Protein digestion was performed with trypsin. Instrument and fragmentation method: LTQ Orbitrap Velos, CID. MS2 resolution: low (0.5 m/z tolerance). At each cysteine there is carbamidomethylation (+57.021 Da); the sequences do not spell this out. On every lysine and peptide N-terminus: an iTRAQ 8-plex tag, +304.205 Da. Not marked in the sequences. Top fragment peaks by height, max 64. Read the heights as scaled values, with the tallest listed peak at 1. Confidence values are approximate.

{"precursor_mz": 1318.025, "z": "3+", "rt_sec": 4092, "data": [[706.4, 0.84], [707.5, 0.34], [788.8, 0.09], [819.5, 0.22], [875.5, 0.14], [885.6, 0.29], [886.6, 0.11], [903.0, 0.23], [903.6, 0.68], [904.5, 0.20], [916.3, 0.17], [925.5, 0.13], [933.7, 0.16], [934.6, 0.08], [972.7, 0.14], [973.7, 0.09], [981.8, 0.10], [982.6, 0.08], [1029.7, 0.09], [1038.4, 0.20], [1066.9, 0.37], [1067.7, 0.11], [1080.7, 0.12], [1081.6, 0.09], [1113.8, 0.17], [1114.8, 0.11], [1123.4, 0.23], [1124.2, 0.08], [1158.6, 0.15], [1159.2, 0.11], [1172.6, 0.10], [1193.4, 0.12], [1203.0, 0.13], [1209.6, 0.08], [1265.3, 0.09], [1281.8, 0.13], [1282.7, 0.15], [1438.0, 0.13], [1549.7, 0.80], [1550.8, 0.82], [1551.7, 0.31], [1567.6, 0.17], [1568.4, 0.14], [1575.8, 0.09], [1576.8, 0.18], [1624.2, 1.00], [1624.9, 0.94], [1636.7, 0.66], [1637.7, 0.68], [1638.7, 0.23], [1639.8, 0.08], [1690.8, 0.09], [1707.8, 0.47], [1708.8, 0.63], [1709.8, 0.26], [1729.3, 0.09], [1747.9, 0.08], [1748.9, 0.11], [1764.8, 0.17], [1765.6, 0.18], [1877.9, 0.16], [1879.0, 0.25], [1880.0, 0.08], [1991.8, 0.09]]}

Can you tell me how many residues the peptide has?
33 residues long.

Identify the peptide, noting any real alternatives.
NHFSIPISVFEGDTLLGIASPENEFNIPLASYR (confidence 90%)

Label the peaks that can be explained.
1624.2 b27 2+; 706.4 y6; 1550.8 y13 isotope; 1549.7 y13; 903.6 b5; 1637.7 y14 isotope; 1636.7 y14; 1707.8 y15; 1066.9 b17 2+; 707.5 y6 isotope; 885.6 b5-H2O; 1123.4 b18 2+; 819.5 y7; 904.5 b5 isotope; 1038.4 b16 2+; 1113.8 b7; 1764.8 b30 2+; 1567.6 b26 2+; 933.7 y8; 1877.9 y17; 1282.7 b9-NH3; 1158.6 b19 2+; 1281.8 b9-H2O; 1080.7 y9; 1114.8 b7 isotope; 886.6 b5-H2O isotope; 981.8 b15 2+; 1081.6 y9 isotope; 788.8 b11 2+; 1729.3 b29 2+; 1575.8 b11; 934.6 y8 isotope; 1209.6 y10; 1747.9 b13

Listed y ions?
y6, y7, y8, y9, y10, y13, y14, y15 and y17.